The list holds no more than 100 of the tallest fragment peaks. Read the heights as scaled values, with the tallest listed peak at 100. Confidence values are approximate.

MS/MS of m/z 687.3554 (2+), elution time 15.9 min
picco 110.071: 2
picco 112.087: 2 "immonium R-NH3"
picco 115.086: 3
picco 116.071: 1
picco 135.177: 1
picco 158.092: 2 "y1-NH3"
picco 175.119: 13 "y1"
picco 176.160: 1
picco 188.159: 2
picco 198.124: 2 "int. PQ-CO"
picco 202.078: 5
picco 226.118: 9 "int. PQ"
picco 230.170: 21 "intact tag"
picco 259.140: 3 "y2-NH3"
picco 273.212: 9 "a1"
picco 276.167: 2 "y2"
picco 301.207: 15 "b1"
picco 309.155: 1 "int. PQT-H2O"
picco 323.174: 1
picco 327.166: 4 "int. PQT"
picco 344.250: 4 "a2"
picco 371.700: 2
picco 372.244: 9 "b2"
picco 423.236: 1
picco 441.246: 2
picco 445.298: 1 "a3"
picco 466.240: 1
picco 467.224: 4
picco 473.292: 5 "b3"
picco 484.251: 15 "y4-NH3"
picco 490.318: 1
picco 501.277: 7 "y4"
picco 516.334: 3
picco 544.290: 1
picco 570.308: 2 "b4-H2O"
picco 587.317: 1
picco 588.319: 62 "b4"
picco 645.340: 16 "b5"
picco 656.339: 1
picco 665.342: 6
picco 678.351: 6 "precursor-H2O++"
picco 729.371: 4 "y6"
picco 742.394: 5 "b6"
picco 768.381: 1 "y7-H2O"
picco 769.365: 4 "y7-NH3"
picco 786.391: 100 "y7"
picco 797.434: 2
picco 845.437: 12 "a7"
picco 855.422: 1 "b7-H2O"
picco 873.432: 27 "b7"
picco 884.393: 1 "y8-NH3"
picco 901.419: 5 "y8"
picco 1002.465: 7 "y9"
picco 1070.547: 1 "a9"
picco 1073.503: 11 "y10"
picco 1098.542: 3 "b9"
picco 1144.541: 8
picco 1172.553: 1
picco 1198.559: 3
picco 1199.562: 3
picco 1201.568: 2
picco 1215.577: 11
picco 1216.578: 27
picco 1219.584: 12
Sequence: [+229.1629]-AATDGPMPQTR (confidence 99%)
Modified residues: a TMT 6/10/11-plex tag on the N-terminus | Calculated mass: 1372.6972 Da | Intensity explained: 78% | Observed mass: 1372.696 Da | Specificity: one end was not made by the enzyme

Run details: This one is from Chryseobacterium sp. P567. Proteolysis: trypsin. MS2 spectra: HCD, acquired on Orbitrap Exploris 480.